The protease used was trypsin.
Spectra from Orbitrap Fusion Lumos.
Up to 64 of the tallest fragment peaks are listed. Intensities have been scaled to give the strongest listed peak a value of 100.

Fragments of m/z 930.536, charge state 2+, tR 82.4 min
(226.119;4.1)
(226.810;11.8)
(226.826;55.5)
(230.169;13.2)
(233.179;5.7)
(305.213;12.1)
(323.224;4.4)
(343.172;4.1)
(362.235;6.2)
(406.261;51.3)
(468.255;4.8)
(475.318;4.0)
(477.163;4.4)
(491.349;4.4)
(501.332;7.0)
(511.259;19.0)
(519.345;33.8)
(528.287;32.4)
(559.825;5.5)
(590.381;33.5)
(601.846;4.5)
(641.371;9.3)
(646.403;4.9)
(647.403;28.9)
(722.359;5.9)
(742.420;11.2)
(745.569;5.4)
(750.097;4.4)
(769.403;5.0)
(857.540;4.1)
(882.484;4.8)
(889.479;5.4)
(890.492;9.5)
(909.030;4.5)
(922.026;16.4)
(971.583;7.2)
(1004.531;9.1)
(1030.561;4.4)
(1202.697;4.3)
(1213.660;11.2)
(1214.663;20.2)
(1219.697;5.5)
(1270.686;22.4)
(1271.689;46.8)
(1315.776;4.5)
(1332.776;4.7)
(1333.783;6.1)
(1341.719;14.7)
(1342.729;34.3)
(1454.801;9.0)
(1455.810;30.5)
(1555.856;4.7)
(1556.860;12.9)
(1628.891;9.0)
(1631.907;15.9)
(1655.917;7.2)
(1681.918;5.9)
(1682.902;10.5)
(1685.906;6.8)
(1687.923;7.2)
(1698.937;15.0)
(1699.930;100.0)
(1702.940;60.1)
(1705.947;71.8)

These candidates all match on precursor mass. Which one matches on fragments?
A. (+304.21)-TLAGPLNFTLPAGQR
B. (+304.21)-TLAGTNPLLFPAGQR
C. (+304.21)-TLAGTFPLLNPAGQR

A fits best. Matched ions (b and y): 16 for A, 10 for B and 10 for C.

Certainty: 99%
Ion assignments:
226.119 → internal-AGP
305.213 → whole tag
343.172 → y3-NH3+
406.261 → b1+
491.349 → a2+
501.332 → b2-H2O+
511.259 → y5-NH3+
519.345 → b2+
528.287 → y5+
590.381 → b3+
641.371 → y6+
647.403 → b4+
742.420 → y7+
857.540 → b6+
889.479 → y8+
922.026 → parent-NH3++
971.583 → b7+
1213.660 → y11+
1219.697 → b9+
1270.686 → y12+
1332.776 → b10+
1333.783 → b10+ 13C
1341.719 → y13+
1454.801 → y14+